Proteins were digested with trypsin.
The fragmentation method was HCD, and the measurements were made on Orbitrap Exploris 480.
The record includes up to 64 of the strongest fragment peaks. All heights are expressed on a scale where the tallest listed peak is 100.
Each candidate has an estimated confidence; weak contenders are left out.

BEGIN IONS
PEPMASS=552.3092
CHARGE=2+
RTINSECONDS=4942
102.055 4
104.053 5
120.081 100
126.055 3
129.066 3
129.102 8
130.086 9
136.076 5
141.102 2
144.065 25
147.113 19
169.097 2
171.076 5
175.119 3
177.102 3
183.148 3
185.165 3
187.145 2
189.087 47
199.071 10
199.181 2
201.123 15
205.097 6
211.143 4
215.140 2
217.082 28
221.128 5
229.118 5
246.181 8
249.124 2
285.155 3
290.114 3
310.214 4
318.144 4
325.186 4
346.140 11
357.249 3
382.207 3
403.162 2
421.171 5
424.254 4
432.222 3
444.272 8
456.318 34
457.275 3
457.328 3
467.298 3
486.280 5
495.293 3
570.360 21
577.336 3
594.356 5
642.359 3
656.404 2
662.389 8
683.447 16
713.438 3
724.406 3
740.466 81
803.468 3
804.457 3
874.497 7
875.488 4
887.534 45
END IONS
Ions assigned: {"147.113": "y1", "246.181": "y2", "456.318": "y4", "570.360": "y5", "683.447": "y6", "740.466": "y7", "887.534": "y8", "444.272": "y8++", "217.082": "b2", "421.171": "b4", "129.102": "y1-H2O", "130.086": "y1-NH3", "486.280": "y9-NH3++", "199.071": "b2-H2O", "346.140": "b3-H2O", "403.162": "b4-H2O", "189.087": "a2", "177.102": "int(FG-CO)", "183.148": "int(PL-CO)", "205.097": "int(FG)", "211.143": "int(PL)", "221.128": "int(TF-CO)", "249.124": "int(TF)", "285.155": "int(GLN)", "310.214": "int(PLV)", "325.186": "int(LNP)", "382.207": "int(GLNP)", "424.254": "int(NPLV)", "432.222": "int(FGLN)", "120.081": "F immonium"}
Proposed peptide: DTFGLNPLVK - 0.99
Modifications: none
Elemental formula: C51H82N12O15
Intensity explained: 77%
Backbone bonds with an ion: 7 of 9
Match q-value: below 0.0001
Stretches of unproven order: D1-T2, P7-L8